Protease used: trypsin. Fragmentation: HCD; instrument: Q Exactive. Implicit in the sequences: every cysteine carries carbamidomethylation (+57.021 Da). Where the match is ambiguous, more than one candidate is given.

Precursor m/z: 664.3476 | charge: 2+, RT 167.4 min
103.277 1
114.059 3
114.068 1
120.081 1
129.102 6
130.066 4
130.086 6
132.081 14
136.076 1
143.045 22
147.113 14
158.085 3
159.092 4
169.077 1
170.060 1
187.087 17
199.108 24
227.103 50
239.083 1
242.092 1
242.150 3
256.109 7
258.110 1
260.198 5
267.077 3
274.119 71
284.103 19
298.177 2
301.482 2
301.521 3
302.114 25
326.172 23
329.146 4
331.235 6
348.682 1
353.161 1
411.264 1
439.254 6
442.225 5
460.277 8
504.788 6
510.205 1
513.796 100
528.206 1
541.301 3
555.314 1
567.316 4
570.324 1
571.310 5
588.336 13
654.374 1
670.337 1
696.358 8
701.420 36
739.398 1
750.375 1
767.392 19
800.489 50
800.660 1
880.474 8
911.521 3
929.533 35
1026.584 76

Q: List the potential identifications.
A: DWPEVLQEAIK
P(correct): 0.99
Alternative assignments: none

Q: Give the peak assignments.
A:
  513.796 y9++
  1026.584 y9+
  274.119 a2+
  800.489 y7+
  227.103 internal-PE
  701.420 y6+
  929.533 y8+
  302.114 b2+
  199.108 internal-PE-CO
  326.172 internal-PEV
  284.103 b2-H2O+
  147.113 y1+
  588.336 y5+
  460.277 y4+
  696.358 internal-PEVLQE
  331.235 y3+
  439.254 internal-PEVL
  130.086 y1-NH3+
  129.102 y1-H2O+
  504.788 y9-H2O++
  260.198 y2+
  571.310 y5-NH3+
  567.316 internal-PEVLQ
  329.146 internal-QEA
  159.092 imm. W
  911.521 y8-H2O+
  242.150 internal-LQ
  570.324 y5-H2O+
  528.206 b4+
  258.110 internal-QE